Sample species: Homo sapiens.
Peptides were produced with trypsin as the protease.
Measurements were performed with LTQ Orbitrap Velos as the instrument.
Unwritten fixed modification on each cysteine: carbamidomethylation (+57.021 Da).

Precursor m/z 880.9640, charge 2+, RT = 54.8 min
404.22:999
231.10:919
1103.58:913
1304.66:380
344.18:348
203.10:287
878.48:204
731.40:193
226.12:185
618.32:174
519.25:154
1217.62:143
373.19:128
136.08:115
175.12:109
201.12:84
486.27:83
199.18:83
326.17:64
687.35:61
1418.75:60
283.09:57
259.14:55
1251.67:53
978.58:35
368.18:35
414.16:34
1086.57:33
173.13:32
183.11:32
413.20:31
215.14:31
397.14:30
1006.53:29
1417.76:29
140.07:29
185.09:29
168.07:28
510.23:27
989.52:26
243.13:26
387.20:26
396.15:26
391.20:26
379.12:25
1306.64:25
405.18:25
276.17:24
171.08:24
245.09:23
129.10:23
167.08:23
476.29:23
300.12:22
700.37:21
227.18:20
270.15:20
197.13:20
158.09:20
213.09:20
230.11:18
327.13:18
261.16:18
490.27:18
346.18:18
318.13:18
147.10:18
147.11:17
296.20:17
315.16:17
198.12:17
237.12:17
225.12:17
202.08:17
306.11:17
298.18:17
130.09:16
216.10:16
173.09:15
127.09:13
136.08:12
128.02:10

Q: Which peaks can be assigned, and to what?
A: 158.09 -> y1-NH3; 173.09 -> internal AT; 173.13 -> internal LS-CO; 175.12 -> y1; 183.11 -> internal LS-H2O; 198.12 -> internal PQ-CO; 199.18 -> internal LL-CO; 201.12 -> internal LS; 202.08 -> internal SN; 203.10 -> a2; 213.09 -> b2-H2O; 215.14 -> internal EL-CO; 225.12 -> internal EL-H2O; 226.12 -> internal PQ; 227.18 -> internal LL; 230.11 -> internal GAT; 231.10 -> b2; 243.13 -> internal EL; 259.14 -> y2-NH3; 261.16 -> internal FI; 276.17 -> y2; 315.16 -> internal LSN; 326.17 -> b3-H2O; 344.18 -> b3; 373.19 -> internal PQF; 387.20 -> y4-NH3; 404.22 -> y4; 486.27 -> internal PQFI; 519.25 -> y5; 618.32 -> y6; 700.37 -> y13-H2O²⁺; 731.40 -> y7; 878.48 -> y8; 1006.53 -> y9; 1103.58 -> y10; 1217.62 -> y11; 1304.66 -> y12

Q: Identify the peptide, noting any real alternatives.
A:
1. TELLSNPQFIVDGATR | firm, 99%

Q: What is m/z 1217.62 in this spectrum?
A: The signal at m/z 1217.62 corresponds to y11, namely the last 11 residues (NPQFIVDGATR), charge 1+.

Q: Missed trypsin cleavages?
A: Count: 0.

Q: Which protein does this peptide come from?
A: Calpain-1 catalytic subunit (CAPN1, P07384), residues 89 to 104.